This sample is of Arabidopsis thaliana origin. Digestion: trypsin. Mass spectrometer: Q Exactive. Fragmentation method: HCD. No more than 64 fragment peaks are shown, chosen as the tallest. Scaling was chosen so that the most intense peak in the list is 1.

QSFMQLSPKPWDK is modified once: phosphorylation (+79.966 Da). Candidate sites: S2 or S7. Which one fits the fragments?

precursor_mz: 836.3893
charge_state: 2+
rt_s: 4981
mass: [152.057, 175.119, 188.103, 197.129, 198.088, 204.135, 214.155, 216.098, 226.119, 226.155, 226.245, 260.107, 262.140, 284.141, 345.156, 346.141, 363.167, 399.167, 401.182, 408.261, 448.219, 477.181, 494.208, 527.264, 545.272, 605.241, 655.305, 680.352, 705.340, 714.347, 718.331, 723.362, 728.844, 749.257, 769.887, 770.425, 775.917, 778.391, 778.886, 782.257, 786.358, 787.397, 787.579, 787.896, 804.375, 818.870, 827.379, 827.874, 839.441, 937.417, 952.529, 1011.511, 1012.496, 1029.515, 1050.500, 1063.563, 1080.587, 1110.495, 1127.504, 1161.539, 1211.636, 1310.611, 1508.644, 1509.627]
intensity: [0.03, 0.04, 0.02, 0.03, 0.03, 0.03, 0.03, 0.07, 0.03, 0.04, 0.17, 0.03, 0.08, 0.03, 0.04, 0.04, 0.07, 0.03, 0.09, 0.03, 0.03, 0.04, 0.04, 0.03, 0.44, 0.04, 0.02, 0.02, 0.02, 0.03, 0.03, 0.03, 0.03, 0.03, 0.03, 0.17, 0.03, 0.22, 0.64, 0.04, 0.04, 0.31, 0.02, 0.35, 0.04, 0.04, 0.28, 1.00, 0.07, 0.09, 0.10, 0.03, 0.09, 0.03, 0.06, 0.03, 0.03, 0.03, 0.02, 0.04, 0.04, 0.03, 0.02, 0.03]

The modification is located at S7, i.e. QSFMQLS(ph)PKPWDK. When tested against b2 at 216.098, b3 at 363.167 and y7 at 937.417, the placement at S7 holds and the placement at S2 does not.

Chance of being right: 0.90
Assigned peaks:
- 827.874: parent-NH3²⁺
- 545.272: y4
- 787.896: parent-H3PO4²⁺ isotope
- 787.397: parent-H3PO4²⁺
- 827.379: parent-H2O²⁺
- 770.425: y6
- 952.529: y8-H3PO4
- 937.417: y7
- 262.140: y2
- 839.441: y7-H3PO4
- 363.167: b3
- 216.098: b2
- 1050.500: y8
- 477.181: b4-NH3
- 804.375: b7-H3PO4
- 605.241: b5-NH3
- 1211.636: y10-H3PO4
- 1161.539: y9-NH3
- 494.208: b4
- 226.155: int(PK)
- 345.156: b3-H2O
- 346.141: b3-NH3
- 260.107: int(MQ)
- 714.347: b12-H3PO4²⁺
- 718.331: b6-NH3
- 1080.587: y9-H3PO4
- 198.088: b2-H2O
- 284.141: int(PW)
- 399.167: int(PWD)
- 448.219: y3
- 728.844: y11²⁺
- 1029.515: b9-H3PO4
- 527.264: y4-H2O
- 723.362: y12-H3PO4²⁺
- 655.305: y10²⁺
- 1127.504: b9
- 1508.644: b12-NH3
- 188.103: a2